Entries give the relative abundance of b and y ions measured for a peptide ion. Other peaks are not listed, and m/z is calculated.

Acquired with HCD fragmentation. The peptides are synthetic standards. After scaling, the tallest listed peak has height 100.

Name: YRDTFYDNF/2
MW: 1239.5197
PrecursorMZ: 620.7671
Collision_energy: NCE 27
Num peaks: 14
166.086 35 y_1
280.129 22 y_2
320.172 6 b_2
395.156 5 y_3
423.693 5 b_6++
435.199 2 b_3
481.206 14 b_7++
536.246 12 b_4
538.228 4 b_8++
558.219 3 y_4
683.315 90 b_5
846.378 70 b_6
961.405 100 b_7
1075.448 57 b_8

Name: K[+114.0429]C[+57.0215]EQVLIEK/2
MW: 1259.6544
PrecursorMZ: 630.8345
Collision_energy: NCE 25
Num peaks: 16
147.113 37 y_1
276.155 100 y_2
389.239 69 y_3
403.176 31 b_2
436.718 8 b_6++
502.324 53 y_4
532.218 19 b_3
601.392 19 y_5
660.277 11 b_4
729.451 22 y_6
759.345 42 b_5
858.493 88 y_7
872.429 65 b_6
985.514 92 b_7
1018.524 54 y_8
1114.556 44 b_8

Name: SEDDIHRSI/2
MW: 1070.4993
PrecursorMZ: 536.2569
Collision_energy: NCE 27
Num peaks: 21
110.071 6 imm(H)
132.102 3 y_1
217.082 55 b_2
219.134 12 y_2
256.651 4 y_4++
313.193 9 y_5++
332.109 19 b_3
370.706 11 y_6++
375.235 46 y_3
427.194 23 b_7++
428.220 57 y_7++
447.136 42 b_4
470.710 29 b_8++
492.741 24 y_8++
512.294 100 y_4
560.220 5 b_5
625.378 40 y_5
697.279 13 b_6
740.405 31 y_6
853.380 13 b_7
855.432 97 y_7

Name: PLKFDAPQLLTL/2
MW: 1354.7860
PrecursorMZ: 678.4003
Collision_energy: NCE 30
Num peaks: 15
132.102 6 y_1
211.144 19 b_2
233.150 100 y_2
339.239 11 b_3
346.234 10 y_3
449.245 46 b_8++
505.787 89 b_9++
562.329 19 b_10++
601.334 18 b_5
612.853 21 b_11++
672.372 41 b_6
684.429 16 y_6
897.483 38 b_8
1010.567 57 b_9
1123.651 37 b_10

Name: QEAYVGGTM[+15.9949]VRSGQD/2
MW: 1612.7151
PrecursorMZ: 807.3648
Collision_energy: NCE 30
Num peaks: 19
258.108 29 b_2
262.103 2 y_2
329.146 42 b_3
406.157 1 y_4
492.209 20 b_4
512.230 1 y_10++
561.764 5 y_11++
562.258 13 y_5
591.277 7 b_5
643.296 2 y_12++
661.326 7 y_6
678.814 1 y_13++
808.362 6 y_7
909.409 6 y_8
966.431 17 y_9
1023.452 100 y_10
1122.521 36 y_11
1285.584 15 y_12
1356.621 15 y_13